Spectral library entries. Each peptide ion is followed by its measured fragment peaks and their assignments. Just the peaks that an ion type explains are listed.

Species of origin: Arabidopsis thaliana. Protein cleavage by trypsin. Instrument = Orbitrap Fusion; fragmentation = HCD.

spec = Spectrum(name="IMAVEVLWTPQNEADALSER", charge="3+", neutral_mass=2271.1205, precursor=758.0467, mz=np.array([143.117, 159.091, 171.113, 175.119, 201.122, 213.159, 217.137, 226.119, 229.118, 245.131, 304.161, 316.168, 328.189, 342.201, 387.243, 391.195, 399.226, 415.238, 431.197, 469.206, 504.277, 544.282, 566.764, 575.316, 606.780, 615.293, 643.350, 656.809, 665.817, 690.343, 756.433, 761.381, 890.426, 987.450, 1004.466, 1114.508, 1115.491, 1132.520, 1211.557, 1212.540, 1229.577, 1330.628]), RelativeIntensity=np.array([0.060, 0.313, 0.093, 0.136, 0.088, 0.051, 0.308, 0.282, 0.158, 0.263, 0.053, 0.281, 0.068, 0.085, 0.085, 0.204, 0.152, 0.093, 0.122, 0.107, 0.101, 0.193, 0.057, 0.416, 0.259, 0.832, 0.268, 0.067, 0.150, 0.324, 0.096, 0.547, 0.241, 0.076, 0.654, 0.079, 0.139, 0.115, 0.088, 0.093, 1.000, 0.145]), ann=["int AV-CO", "immonium W", "int AV", "y1", "int LS", "int VL", "a2", "int PQ", "int VE", "b2", "y2", "b3", "int VEV", "int EVL", "a4", "y3", "int AVEV", "b4", "int MAVE", "int PQNE", "y4", "b5", "y10²⁺", "y5", "y11-NH3²⁺", "y11²⁺", "b6", "y12-H2O²⁺", "y12²⁺", "y6", "b7", "y7", "y8", "y9-NH3", "y9", "y10-H2O", "y10-NH3", "y10", "y11-H2O", "y11-NH3", "y11", "y12"])
Confidence: very strong

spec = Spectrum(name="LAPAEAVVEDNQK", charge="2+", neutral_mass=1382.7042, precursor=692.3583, mz=np.array([141.102, 157.133, 169.097, 185.129, 298.140, 369.178, 389.215, 468.247, 600.299, 633.284, 732.353, 831.424, 902.459, 1031.500, 1102.540]), RelativeIntensity=np.array([0.301, 0.178, 0.688, 0.165, 0.699, 0.671, 0.201, 0.527, 0.716, 0.427, 1.000, 0.727, 0.688, 0.632, 0.453]), ann=["int AP-CO", "a2", "int AP", "b2", "int PAE", "int APAE", "y3", "int PAEAV", "y11²⁺", "y5", "y6", "y7", "y8", "y9", "y10"])
Confidence: very strong

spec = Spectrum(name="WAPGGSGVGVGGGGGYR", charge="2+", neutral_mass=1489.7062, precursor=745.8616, mz=np.array([155.081, 159.091, 175.118, 212.102, 230.128, 258.123, 299.134, 356.156, 455.223, 566.269, 608.295, 617.301, 623.288, 652.819, 722.356, 737.349, 779.378, 878.445, 935.468, 1022.498, 1079.519, 1136.540, 1233.593]), RelativeIntensity=np.array([0.056, 0.037, 0.061, 0.071, 0.105, 0.066, 0.066, 0.066, 0.116, 0.059, 0.122, 1.000, 0.373, 0.057, 0.107, 0.030, 0.619, 0.111, 0.191, 0.089, 0.138, 0.258, 0.364]), ann=["int PG", "immonium W", "y1", "int PGG", "a2", "b2", "int PGGS", "int PGGSG", "int PGGSGV", "y6", "y15-H2O²⁺", "y15²⁺", "y7", "y16²⁺", "y8", "p-NH3²⁺", "y9", "y10", "y11", "y12", "y13", "y14", "y15"])
Confidence: very strong

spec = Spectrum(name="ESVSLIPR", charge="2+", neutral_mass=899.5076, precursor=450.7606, mz=np.array([84.044, 86.096, 102.055, 159.113, 173.128, 175.119, 187.107, 189.087, 199.071, 201.123, 217.082, 255.145, 272.172, 298.140, 385.170, 385.257, 498.339, 585.372, 684.440]), RelativeIntensity=np.array([0.048, 0.175, 0.069, 0.132, 0.101, 0.146, 0.062, 0.071, 0.141, 0.049, 0.051, 0.262, 0.453, 0.081, 0.056, 0.342, 0.309, 1.000, 0.174]), ann=["immonium E-H2O", "immonium L/I", "a1", "int SV-CO", "int SL-CO", "y1", "int SV", "a2", "b2-H2O", "int SL", "b2", "y2-NH3", "y2", "b3-H2O", "b4-H2O", "y3", "y4", "y5", "y6"])
Confidence: very strong

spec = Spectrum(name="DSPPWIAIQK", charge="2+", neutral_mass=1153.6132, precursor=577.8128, mz=np.array([84.044, 84.080, 86.096, 101.070, 129.102, 130.086, 147.112, 175.071, 185.055, 185.128, 203.065, 256.144, 257.160, 258.144, 275.171, 282.108, 284.139, 379.733, 381.193, 388.255, 397.224, 428.257, 459.291, 468.262, 476.783, 494.276, 565.312, 572.375, 581.343, 678.396, 709.398, 758.453, 838.480, 855.507, 952.558]), RelativeIntensity=np.array([0.016, 0.019, 0.039, 0.021, 0.078, 0.029, 0.069, 0.076, 0.019, 0.019, 0.029, 0.026, 0.029, 0.050, 0.047, 0.052, 0.054, 0.014, 0.021, 0.025, 0.034, 0.267, 0.083, 0.112, 1.000, 0.040, 0.097, 0.078, 0.045, 0.113, 0.016, 0.091, 0.020, 0.370, 0.102]), ann=["immonium Q-NH3", "immonium K-NH3", "immonium L/I", "immonium Q", "y1-H2O", "y1-NH3", "y1", "a2", "b2-H2O", "int IA", "b2", "int PW-CO", "y2-H2O", "y2-NH3", "y2", "b3-H2O", "int PW", "y6²⁺", "int PPW", "y3", "int PWI", "y7²⁺", "y4", "int PWIA", "y8²⁺", "int PPWI", "int PPWIA", "y5", "int PWIAI", "int PPWIAI", "int PWIAIQ", "y6", "y7-NH3", "y7", "y8"])
Confidence: very strong

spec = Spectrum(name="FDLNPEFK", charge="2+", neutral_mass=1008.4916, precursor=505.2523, mz=np.array([84.044, 84.080, 86.096, 102.054, 120.080, 129.102, 130.086, 147.112, 199.107, 200.139, 201.123, 212.103, 227.102, 228.133, 229.118, 235.107, 263.102, 276.170, 294.181, 341.146, 343.160, 358.178, 374.171, 405.213, 423.220, 454.230, 520.275, 617.291, 634.317, 747.401, 862.428]), RelativeIntensity=np.array([0.020, 0.030, 0.219, 0.016, 1.000, 0.062, 0.036, 0.111, 0.028, 0.019, 0.028, 0.039, 0.121, 0.046, 0.024, 0.213, 0.224, 0.025, 0.220, 0.041, 0.033, 0.036, 0.090, 0.042, 0.022, 0.016, 0.497, 0.040, 0.120, 0.204, 0.194]), ann=["immonium E-H2O", "immonium K-NH3", "immonium L/I", "immonium E", "immonium F", "y1-H2O", "y1-NH3", "y1", "int PE-CO", "int LN-CO", "int DL-CO", "int NP", "int PE", "int LN", "int DL", "a2", "b2", "y2-H2O", "y2", "int NPE", "int DLN", "b3-H2O", "int PEF", "y3-H2O", "y3", "int LNPE", "y4", "y5-NH3", "y5", "y6", "y7"])
Confidence: very strong